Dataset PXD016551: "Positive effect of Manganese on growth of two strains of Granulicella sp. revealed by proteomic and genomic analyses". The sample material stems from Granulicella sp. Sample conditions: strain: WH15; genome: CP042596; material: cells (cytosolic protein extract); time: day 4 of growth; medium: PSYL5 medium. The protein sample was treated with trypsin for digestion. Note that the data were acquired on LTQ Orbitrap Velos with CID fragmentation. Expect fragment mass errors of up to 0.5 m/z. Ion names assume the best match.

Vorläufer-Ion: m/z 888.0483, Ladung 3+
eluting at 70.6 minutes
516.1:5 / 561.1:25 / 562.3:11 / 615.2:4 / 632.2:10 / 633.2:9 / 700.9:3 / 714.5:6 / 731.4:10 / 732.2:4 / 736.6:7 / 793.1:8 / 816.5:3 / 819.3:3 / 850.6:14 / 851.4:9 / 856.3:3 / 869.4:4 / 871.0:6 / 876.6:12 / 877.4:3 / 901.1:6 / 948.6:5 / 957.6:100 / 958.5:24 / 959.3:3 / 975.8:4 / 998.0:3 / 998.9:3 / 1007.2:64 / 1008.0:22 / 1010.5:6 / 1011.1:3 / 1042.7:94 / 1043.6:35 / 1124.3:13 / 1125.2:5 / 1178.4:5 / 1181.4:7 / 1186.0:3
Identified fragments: -
Peptide: unknown
Neutral mass: 2661.123 Da